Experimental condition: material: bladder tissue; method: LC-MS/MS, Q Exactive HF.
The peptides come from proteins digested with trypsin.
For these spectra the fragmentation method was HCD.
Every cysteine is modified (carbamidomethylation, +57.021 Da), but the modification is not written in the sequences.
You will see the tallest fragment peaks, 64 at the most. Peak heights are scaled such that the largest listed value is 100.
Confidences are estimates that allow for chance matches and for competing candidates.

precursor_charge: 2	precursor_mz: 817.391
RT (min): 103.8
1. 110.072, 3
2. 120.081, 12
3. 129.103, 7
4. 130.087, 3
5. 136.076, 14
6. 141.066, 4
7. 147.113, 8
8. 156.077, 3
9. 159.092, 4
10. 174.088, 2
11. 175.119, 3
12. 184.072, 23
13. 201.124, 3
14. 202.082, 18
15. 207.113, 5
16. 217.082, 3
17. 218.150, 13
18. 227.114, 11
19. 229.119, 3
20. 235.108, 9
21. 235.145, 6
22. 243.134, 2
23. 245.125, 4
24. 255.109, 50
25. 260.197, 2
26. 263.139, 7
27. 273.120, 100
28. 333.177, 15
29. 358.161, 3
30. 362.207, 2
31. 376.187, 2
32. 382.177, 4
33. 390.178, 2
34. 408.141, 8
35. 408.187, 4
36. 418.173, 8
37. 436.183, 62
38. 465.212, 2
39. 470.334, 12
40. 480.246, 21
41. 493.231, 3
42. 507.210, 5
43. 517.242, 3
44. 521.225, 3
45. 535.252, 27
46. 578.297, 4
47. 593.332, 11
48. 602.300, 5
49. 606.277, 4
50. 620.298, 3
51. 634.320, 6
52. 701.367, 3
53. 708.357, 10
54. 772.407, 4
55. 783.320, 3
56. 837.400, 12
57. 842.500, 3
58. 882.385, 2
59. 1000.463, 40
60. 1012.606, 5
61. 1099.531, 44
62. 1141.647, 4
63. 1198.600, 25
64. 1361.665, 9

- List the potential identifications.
  [Carbamyl]-GTAYVVYEDIFDAK [0.99]

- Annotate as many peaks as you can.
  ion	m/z
y1+	147.113
y2+	218.150
y3+	333.177
y4+	480.246
y5+	593.332
y6+	708.357
y7+	837.400
y8+	1000.463
y9+	1099.531
y10+	1198.600
y11+	1361.665
b2+	202.082
b3+	273.120
b4+	436.183
b5+	535.252
b6+	634.320
y1-H2O+	129.103
y1-NH3+	130.087
y2-NH3+	201.124
b2-H2O+	184.072
b3-H2O+	255.109
b4-H2O+	418.173
b5-H2O+	517.242
a2+	174.088
a3+	245.125
a4+	408.187
internal AY-CO	207.113
internal DI	229.119
internal AY	235.108
internal YV-CO	235.145
internal YV	263.139
internal EDI	358.161
internal YVV	362.207
internal DIF	376.187
internal YED	408.141
internal VYED	507.210
internal YEDI	521.225
imm. F	120.081
imm. Y	136.076

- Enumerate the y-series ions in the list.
  y1, y2, y3, y4, y5, y6, y7, y8, y9, y10 and y11.

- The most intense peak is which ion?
  The ion observed at m/z 273.120 is b3+. It represents the first 3 residues (GTA), charge 1+.